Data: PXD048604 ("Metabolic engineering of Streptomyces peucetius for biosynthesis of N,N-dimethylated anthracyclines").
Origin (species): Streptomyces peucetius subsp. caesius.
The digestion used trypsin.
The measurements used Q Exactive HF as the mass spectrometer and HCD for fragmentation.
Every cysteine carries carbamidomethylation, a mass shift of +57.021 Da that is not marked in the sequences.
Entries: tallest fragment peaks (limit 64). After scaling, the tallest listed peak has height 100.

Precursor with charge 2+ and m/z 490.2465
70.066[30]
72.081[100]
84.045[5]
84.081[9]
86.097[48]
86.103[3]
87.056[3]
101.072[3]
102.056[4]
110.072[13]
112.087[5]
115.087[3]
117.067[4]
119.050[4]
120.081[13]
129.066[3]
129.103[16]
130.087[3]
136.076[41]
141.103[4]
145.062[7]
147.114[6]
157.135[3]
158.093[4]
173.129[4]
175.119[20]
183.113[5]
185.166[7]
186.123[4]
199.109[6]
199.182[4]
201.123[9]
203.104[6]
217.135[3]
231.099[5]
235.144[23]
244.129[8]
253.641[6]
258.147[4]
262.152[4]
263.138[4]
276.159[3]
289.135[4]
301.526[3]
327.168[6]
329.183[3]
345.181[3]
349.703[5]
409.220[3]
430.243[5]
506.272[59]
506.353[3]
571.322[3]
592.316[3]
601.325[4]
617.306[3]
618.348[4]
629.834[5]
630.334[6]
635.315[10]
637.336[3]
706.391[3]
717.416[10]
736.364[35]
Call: SGVTEPFSR
Confidence: confident, 99%
Precursor error: +1.4 ppm | Matched intensity: 56% | Bond coverage: 7 of 8 | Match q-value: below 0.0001 | Protein match: Transcriptional repressor NrdR (nrdR, A0ABY6ICZ7) | Residues: 52-60 | Organism: Streptomyces peucetius | Neutral mass: 978.478 Da
Ions assigned:
imm P: 70.066
imm V: 72.081
imm E-H2O: 84.045
imm E: 102.056
imm R-NH3: 112.087
a2: 117.067
imm F: 120.081
b2: 145.062
y1-NH3: 158.093
internal-VT-CO: 173.129
y1: 175.119
internal-VT-H2O: 183.113
internal-VT: 201.123
internal-TE-CO: 203.104
internal-TE: 231.099
b3: 244.129
y4(2+): 253.641
internal-GVT: 258.147
y2: 262.152
b4-H2O: 327.168
b4: 345.181
y3: 409.220
y4: 506.272
y5-H2O: 617.306
y5: 635.315
y6: 736.364